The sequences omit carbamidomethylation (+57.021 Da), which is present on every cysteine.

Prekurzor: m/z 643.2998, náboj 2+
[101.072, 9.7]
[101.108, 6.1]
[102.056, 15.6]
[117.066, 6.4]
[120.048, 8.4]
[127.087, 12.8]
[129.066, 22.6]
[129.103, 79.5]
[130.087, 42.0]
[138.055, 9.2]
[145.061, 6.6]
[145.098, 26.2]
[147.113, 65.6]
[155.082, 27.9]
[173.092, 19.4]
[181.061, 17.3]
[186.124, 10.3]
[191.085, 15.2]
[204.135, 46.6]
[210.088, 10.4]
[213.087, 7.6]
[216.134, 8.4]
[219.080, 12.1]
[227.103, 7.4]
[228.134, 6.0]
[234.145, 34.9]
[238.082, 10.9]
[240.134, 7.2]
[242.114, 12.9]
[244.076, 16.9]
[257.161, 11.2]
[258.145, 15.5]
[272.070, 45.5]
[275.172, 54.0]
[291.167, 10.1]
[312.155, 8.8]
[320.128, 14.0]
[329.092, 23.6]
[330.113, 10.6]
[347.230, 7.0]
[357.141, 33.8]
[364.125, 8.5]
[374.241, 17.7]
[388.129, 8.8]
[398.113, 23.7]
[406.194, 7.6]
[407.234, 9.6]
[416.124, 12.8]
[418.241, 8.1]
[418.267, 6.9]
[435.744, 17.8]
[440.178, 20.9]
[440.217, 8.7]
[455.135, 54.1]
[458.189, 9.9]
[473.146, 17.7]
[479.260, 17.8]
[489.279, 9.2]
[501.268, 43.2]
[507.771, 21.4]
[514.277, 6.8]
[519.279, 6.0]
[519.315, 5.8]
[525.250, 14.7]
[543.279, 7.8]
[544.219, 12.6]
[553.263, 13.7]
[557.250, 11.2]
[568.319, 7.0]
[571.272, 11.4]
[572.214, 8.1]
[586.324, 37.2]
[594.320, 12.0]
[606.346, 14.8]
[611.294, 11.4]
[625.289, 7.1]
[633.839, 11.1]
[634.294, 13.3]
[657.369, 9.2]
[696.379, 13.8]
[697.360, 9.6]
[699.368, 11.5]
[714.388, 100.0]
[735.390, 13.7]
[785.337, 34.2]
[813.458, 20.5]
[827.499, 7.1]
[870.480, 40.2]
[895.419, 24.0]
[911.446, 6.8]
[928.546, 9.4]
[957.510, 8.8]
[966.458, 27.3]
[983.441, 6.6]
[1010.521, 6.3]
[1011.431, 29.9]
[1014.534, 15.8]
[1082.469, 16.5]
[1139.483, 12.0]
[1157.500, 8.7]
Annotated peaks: immonium Q (101.072), immonium K (101.108), immonium E (102.056), internal GS-CO (117.066), internal AG (129.066), y1-H2O (129.103), y1-NH3 (130.087), internal GS (145.061), y1 (147.113), y2-H2O (186.124), y2 (204.135), internal PE (227.103), a2 (244.076), y3-H2O (257.161), y3-NH3 (258.145), b2 (272.070), y3 (275.172), b3 (329.092), a4 (388.129), b4-H2O (398.113), y8^2+ (407.234), b4 (416.124), y9^2+ (435.744), b5-H2O (455.135), b5 (473.146), y10^2+ (479.260), y5 (501.268), y11^2+ (507.771), a6 (544.219), b6 (572.214), precursor-H2O^2+ (634.294), y6 (657.369), y7-H2O (696.379), y7-NH3 (697.360), y7 (714.388), b8 (785.337), y8 (813.458), y9 (870.480), y10 (957.510), a10 (983.441), b10 (1011.431), y11 (1014.534), b11 (1082.469), b12 (1139.483)
Candidate peptides: {"(pyro)-QCGSGVGRPEAGK": "99%"}
Precursor error: -2.4 ppm; Bond coverage: 10 of 12; Protein: Transgelin (TAGLN, A0A671TGS5); Protein's organism: Sparus aurata; Precursor neutral mass: 1284.585 Da

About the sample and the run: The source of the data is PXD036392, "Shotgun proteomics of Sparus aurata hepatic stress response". Sample organism: Sparus aurata. Sample details: material: liver; trial: net handling; time: 45 days. Peptides were produced with trypsin as the protease. Measurements were performed with Q Exactive as the instrument.